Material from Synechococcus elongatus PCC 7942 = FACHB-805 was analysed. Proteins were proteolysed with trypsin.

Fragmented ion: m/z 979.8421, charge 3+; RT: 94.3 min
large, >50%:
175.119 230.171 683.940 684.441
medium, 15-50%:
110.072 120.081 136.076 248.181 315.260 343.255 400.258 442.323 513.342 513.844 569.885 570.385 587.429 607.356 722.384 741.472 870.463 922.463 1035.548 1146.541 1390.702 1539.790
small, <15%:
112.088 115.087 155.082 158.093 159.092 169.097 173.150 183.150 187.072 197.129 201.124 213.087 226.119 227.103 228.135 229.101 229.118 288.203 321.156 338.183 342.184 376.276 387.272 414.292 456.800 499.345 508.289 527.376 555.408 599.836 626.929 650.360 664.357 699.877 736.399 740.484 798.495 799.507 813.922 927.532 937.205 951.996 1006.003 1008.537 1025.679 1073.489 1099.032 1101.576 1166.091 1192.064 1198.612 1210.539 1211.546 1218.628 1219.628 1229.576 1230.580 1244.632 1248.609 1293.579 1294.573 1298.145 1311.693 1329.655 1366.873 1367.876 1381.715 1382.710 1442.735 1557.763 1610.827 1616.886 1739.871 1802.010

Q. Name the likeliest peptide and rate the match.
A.
1. [+229.1629]-IVIGEGERDEAPMLYIGEEVGIYR, secure, 99%

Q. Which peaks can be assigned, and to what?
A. R-NH3 immonium at 112.088 | Y immonium at 136.076 | y1-NH3 at 158.093 | y1 at 175.119 | cleaved tag at 230.171 | a1 at 315.260 | y2-NH3 at 321.156 | y2 at 338.183 | internal PML at 342.184 | b1 at 343.255 | b2 at 442.323 | y4 at 508.289 | b3 at 555.408 | b9++ at 599.836 | y5 at 607.356 | b10++ at 664.357 | b11++ at 699.877 | y6 at 736.399 | b5 at 741.472 | b6 at 798.495 | b13++ at 813.922 | b14++ at 870.463 | y8 at 922.463 | b7 at 927.532 | b15++ at 951.996 | y17++ at 1006.003 | b16++ at 1008.537 | y9 at 1035.548 | y19++ at 1099.032 | b18++ at 1101.576 | b19++ at 1166.091 | y21++ at 1192.064 | y10 at 1198.612 | y22++ at 1248.609 | y23++ at 1298.145 | y11 at 1311.693 | b11-NH3 at 1381.715 | b11-NH3 M+1 at 1382.710 | y12 at 1442.735 | y13 at 1539.790 | y14 at 1610.827 | y15 at 1739.871

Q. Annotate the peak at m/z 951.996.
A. The peak at m/z 951.996 belongs to b15++, i.e. the first 15 residues (IVIGEGERDEAPMLY), charge 2+.

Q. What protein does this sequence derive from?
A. D-fructose 1,6-bisphosphatase class 2/sedoheptulose 1,7-bisphosphatase (Synpcc7942_0505, Q31QY2), residues 53 to 76.

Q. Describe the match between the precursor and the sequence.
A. Calculated m/z 979.8458 implies an error of -3.8 ppm.

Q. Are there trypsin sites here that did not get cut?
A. The enzyme failed to cut after R8, giving a count of 1.